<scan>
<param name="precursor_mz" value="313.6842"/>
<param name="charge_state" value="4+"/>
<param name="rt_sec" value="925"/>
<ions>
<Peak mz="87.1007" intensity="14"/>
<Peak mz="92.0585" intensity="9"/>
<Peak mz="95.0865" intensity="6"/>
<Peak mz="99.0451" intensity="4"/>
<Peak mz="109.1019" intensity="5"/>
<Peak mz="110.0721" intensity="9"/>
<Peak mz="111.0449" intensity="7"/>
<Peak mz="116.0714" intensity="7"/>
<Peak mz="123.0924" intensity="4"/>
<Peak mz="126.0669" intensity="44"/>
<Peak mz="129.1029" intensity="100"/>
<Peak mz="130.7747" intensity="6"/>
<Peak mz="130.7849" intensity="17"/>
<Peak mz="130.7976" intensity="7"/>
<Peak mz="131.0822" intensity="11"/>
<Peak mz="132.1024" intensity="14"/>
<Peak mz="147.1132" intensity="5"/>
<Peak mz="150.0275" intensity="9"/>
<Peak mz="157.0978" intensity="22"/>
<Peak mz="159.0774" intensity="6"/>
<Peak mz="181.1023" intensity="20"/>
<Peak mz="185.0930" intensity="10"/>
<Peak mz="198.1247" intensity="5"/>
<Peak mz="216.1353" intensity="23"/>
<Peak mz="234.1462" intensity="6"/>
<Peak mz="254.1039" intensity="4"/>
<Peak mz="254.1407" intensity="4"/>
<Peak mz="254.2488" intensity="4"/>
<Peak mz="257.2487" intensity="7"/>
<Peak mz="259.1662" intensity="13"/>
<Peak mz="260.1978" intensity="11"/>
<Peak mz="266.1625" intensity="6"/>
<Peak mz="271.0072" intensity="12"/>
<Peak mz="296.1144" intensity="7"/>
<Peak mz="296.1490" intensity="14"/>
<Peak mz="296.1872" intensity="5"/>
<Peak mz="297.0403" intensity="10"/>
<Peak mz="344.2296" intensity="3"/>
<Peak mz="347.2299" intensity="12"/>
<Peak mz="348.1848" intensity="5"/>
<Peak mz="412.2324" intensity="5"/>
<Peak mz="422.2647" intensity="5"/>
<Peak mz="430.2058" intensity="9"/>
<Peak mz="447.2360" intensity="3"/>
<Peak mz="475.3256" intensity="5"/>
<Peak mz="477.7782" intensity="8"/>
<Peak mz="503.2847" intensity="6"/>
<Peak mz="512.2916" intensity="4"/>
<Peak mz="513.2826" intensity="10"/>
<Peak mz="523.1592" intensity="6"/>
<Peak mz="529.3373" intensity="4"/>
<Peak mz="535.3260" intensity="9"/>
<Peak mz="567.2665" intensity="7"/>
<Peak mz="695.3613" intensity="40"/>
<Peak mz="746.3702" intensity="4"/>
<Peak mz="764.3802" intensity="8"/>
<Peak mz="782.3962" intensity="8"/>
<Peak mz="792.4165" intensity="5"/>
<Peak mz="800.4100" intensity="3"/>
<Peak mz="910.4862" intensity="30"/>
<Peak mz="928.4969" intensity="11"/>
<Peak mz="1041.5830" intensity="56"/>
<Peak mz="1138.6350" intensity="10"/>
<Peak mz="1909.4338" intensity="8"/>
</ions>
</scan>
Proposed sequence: IPSADRHKSKL 99%
Mods: none
Molecular formula: C54H94N18O16
Calculated monoisotopic mass: 1250.7095 Da
Error: -1.5 ppm
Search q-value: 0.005
From protein: Ubiquitin-like modifier-activating enzyme 1 (UBA1, P22314)
Location: 875-885
Measured neutral mass: 1250.708 Da
Assignments: imm(H) 110.0721 | y1 132.1024 | y2 260.1978 | y3 347.2299 | y4 475.3256 | y8(2+) 477.7782 | y9-H2O(2+) 512.2916 | y9 1041.5830 | y10 1138.6350

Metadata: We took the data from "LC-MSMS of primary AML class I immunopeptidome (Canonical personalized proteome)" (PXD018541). The analysed material came from Homo sapiens. Recorded for this sample: material: leukemic blasts; clinical group: acute myeloid leukemia; extract: MHC class I peptides. These are peptides measured without any protease digest. Instrument: Q Exactive HF.